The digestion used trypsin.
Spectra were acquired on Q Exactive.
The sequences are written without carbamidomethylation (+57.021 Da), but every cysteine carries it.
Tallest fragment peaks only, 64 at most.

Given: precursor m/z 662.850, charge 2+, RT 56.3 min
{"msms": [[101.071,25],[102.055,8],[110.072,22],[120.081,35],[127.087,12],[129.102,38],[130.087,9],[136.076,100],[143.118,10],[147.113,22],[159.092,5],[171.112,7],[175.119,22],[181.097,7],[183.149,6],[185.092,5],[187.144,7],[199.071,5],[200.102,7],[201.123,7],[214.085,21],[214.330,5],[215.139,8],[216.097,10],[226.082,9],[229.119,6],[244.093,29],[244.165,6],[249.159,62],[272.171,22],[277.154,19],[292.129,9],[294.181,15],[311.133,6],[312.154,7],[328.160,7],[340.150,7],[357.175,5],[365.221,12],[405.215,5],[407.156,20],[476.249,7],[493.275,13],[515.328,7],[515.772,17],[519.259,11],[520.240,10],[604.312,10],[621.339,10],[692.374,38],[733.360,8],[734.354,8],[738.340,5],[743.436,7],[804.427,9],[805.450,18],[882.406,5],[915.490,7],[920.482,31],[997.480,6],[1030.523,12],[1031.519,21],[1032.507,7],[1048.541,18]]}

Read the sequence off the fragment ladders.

The precursor is at m/z 662.850, its charge is 2+, and its neutral mass is 1323.685 Da.

Take water plus a proton (19.018) as the start and read the y series from the C-terminus:
y1 147.113: +128.095 = K
y2 294.181: +147.068 = F
y3 365.221: +71.040 = A
y4 493.275: +128.054 = Q
y5 621.339: +128.064 = Q
y6 692.374: +71.035 = A
y7 805.450: +113.076 = L/I
y8 920.482: +115.032 = D
y9 1048.541: +128.059 = Q
From: last y ion; to: whole peptide (MH+); difference: 276.15 = a gap consistent with L/I + Y

The b series is read from the N-terminus and starts from a proton (1.007):
b2 277.154: +276.147 = a gap consistent with L/I + Y
b3 405.215: +128.061 = Q
b4 520.240: +115.025 = D
b(n) 1031.519: +511.279 = a gap (residues unknown)
Mass difference, last b ion to MH+ minus H2O: 275.16 = a gap consistent with F + K

These singly charged ions give only part of the sequence: <276.147>QDLAQQAFK. Each L may be isoleucine.

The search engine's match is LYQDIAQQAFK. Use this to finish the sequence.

276.147 Da is LY, whose residues add up to 276.147.
Its calculated mass is 1323.682 Da, and the precursor gives 1323.685.

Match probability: 0.99
Assignments:
136.076 → Imm-Y
249.159 → a2
129.102 → y1-H2O
692.374 → y6
120.081 → Imm-F
920.482 → y8
244.093 → internal QD
101.071 → Imm-Q
147.113 → y1
1031.519 → b9
407.156 → internal YQD
277.154 → b2
805.450 → y7
1048.541 → y9
515.772 → y9-H2O++
294.181 → y2
493.275 → y4
1030.523 → y9-H2O
365.221 → y3
621.339 → y5
520.240 → b4
216.097 → internal QD-CO
604.312 → y5-NH3
130.087 → y1-NH3
292.129 → internal YQ
200.102 → internal AQ
476.249 → y4-NH3
201.123 → internal DI-CO
328.160 → internal AQQ
229.119 → internal DI
357.175 → internal QDI
405.215 → b3